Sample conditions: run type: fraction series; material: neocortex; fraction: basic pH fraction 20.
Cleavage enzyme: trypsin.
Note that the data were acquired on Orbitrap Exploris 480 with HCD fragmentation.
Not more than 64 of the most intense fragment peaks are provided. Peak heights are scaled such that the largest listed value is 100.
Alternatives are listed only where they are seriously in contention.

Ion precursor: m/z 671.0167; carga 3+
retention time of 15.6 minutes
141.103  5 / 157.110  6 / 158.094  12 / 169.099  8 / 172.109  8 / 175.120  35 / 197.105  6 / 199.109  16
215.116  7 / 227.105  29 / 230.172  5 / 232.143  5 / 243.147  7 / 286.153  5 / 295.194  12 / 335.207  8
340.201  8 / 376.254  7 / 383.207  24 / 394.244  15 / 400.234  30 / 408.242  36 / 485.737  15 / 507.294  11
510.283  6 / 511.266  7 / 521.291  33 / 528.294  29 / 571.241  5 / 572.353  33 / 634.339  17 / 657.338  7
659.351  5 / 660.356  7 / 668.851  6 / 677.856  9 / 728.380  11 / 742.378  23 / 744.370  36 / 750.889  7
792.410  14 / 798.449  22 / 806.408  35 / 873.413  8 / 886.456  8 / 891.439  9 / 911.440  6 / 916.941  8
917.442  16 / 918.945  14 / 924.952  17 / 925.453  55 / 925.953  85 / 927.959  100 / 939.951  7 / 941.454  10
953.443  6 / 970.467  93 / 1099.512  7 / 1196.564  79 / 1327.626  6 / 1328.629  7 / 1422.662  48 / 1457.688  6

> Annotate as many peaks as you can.
175.120,y1
232.143,y2
400.234,y4
528.294,y5
657.338,y6
744.370,y7
873.413,y8
970.467,y9
485.737,y9^2
1099.512,y10
1196.564,y11
1422.662,y13
376.254,b1
295.194,b3^2
408.242,b5^2
521.291,b7^2
634.339,b9^2
677.856,b10^2
742.378,b11^2
806.408,b12^2
157.110,y1-18
158.094,y1-17
215.116,y2-17
286.153,y3-17
383.207,y4-17
511.266,y5-17
953.443,y9-17
572.353,b3-17
335.207,b4-17^2
798.449,b5-17
668.851,b10-18^2
141.103,internal PA-28
169.099,internal PA
199.109,internal PE-28
227.105,internal PE
571.241,internal PESEQ

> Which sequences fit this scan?
* (tmtpro)-AGRPEPEPESEQPAGR | high, 99%

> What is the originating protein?
ubiquitinyl hydrolase 1 (Usp31, E9Q6Y8), residues 158 to 173.

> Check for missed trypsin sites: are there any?
It has none.

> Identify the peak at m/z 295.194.
The ion b3^2 gives the peak at m/z 295.194; it corresponds to the first 3 residues (AGR), charge 2+.

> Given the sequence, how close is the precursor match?
The calculated m/z equals 671.0103; accordingly, the error equals +9.5 ppm.